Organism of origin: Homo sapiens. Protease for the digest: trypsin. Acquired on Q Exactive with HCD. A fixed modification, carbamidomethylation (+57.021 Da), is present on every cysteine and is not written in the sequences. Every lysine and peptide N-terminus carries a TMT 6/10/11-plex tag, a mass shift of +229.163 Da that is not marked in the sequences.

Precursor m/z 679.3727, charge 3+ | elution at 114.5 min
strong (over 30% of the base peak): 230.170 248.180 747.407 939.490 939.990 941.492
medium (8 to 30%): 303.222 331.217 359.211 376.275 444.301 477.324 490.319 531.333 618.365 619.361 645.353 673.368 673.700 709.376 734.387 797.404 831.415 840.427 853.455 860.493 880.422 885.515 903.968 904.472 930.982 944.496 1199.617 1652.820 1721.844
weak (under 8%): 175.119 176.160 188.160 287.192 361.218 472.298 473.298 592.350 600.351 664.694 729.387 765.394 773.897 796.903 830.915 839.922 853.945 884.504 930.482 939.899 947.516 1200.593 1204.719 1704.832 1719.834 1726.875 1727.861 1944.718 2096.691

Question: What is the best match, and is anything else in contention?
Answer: {"TLSSELSQARDENK": "high, 99%"}

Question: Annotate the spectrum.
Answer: {"230.170": "intact tag", "303.222": "a1", "331.217": "b1", "376.275": "y1", "444.301": "b2", "490.319": "y2", "531.333": "b3", "600.351": "b4-H2O", "618.365": "b4", "619.361": "y3", "645.353": "y9++", "673.368": "prec-H2O+++", "673.700": "prec-NH3+++", "709.376": "b11++", "734.387": "y4", "747.407": "b5", "773.897": "b12++", "796.903": "y12++", "830.915": "b13++", "853.455": "y13++", "860.493": "b6", "944.496": "y6-NH3", "947.516": "b7"}

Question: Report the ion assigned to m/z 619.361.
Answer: Peak m/z 619.361 -> y3: the last 3 residues (ENK), charge 1+.